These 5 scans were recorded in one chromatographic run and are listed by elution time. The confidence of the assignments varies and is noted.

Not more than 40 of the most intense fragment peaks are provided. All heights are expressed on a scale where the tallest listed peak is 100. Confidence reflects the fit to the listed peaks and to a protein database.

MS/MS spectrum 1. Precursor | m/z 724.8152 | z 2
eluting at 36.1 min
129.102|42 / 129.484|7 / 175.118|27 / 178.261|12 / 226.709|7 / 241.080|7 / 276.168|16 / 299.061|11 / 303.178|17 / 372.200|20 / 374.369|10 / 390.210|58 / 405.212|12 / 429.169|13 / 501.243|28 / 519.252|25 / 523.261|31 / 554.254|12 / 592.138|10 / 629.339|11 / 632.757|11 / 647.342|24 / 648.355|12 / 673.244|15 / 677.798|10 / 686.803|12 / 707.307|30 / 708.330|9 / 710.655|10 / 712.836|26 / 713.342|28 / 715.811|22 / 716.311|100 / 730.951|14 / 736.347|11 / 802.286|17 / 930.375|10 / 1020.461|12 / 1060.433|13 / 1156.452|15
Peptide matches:
1. FKEEDEKESQR, carrying an aluminium ion in place of three protons (+23.958 Da) at an undetermined site (90%)
Peak labels: y1 = 175.118, b2 = 276.168, y2 = 303.178, y3-18 = 372.200, y3 = 390.210, b3 = 429.169, y4-18 = 501.243, y4 = 519.252, y5-18 = 629.339, y5 = 647.342, b5 = 673.244, p-18^2+ = 715.811, p-17^2+ = 716.311, b6 = 802.286, b7 = 930.375, y8 = 1020.461, y9-17 = 1156.452

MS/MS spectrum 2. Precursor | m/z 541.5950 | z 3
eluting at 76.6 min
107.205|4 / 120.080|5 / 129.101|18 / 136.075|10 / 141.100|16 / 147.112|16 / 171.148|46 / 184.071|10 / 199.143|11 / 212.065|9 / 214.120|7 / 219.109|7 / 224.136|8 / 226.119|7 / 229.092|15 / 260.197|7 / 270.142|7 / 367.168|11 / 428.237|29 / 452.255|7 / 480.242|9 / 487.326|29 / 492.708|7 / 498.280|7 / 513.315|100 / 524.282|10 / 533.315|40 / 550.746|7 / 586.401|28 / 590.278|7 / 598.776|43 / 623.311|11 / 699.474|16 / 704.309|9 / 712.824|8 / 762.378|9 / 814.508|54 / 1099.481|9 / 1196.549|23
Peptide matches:
1. VVNNPN[+0.9840]NWHWVDK (30%)
2. VVNNPNN[+0.9840]WHWVDK (30%)
Same sequence; the site is what is uncertain.
Peak labels, taking the likeliest candidate: y1-18 = 129.101, y1 = 147.112, a2 = 171.148, b2 = 199.143, b5 = 524.282, y9^2+ = 598.776, y11-17^2+ = 704.309, y11^2+ = 712.824, y8 = 1099.481, y9 = 1196.549

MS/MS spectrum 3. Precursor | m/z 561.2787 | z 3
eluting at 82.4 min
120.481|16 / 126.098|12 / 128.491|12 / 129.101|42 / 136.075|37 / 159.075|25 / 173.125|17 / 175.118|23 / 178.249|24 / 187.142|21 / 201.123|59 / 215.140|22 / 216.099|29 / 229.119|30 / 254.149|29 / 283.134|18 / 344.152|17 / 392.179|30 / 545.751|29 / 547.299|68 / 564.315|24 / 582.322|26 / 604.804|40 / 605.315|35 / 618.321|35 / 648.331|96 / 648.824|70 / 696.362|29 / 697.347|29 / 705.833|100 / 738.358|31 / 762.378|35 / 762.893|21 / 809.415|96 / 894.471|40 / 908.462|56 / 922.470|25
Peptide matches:
1. GTLDSN[+0.9840]GKVAC[+71.0371]FLER (90%)
Peak labels: b2 = 159.075, y1 = 175.118, b3-18 = 254.149, y9^2+ = 547.299, y4 = 564.315, y10^2+ = 604.804, y11^2+ = 648.331, y12^2+ = 705.833, y5 = 738.358, y13^2+ = 762.378, y7 = 908.462

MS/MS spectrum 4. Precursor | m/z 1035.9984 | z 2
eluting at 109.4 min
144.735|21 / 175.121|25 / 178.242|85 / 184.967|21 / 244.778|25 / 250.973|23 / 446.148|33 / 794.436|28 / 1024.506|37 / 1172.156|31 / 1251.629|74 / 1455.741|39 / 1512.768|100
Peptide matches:
1. GADSDIGGFGGLFDLAQAGFR (90%)
Calculated monoisotopic mass: 2069.9807 Da
Termini: one end was not made by the enzyme
Peak labels: y1 = 175.121, b5 = 446.148, y9 = 1024.506, y12 = 1251.629, y14 = 1455.741, y15 = 1512.768

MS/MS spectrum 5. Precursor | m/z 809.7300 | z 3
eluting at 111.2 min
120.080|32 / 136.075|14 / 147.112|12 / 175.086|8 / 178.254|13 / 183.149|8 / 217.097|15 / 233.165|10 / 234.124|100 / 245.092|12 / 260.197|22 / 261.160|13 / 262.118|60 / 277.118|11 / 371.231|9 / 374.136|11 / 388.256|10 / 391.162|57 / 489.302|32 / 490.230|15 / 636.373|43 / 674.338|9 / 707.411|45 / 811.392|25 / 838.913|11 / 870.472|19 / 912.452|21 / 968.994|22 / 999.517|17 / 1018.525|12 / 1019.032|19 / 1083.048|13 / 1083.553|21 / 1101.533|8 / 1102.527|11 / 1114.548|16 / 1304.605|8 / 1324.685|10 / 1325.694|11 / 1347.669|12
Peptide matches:
1. NFEVLFLTDPIDEYAFTQLK + an aluminium ion in place of three protons (+23.958 Da) (site open) (90%)
Peak labels: immonium F = 120.080, immonium Y = 136.075, y1 = 147.112, int LF-28 = 233.165, a2 = 234.124, b2-17 = 245.092, y2 = 260.197, int LF = 261.160, b2 = 262.118, int FE = 277.118, y3-17 = 371.231, b3-17 = 374.136, y3 = 388.256, b3 = 391.162, y4 = 489.302, b4 = 490.230, y5 = 636.373, y6 = 707.411, y7 = 870.472, y8 = 999.517, y9 = 1114.548, y11 = 1324.685, y11 isotope = 1325.694

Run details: Yeast (Saccharomyces cerevisiae) strains expressing HA-tagged Tom40 or a Tom40-18 variant were compared with a pdr5-deletion strain carrying the empty p426-ADH vector, four replicates each. The design likely probes proteins associated with the mitochondrial outer membrane translocase Tom40. Sample details: organism: Saccharomyces cerevisiae. Digestion of the proteins employed trypsin. Method used for fragmentation: HCD.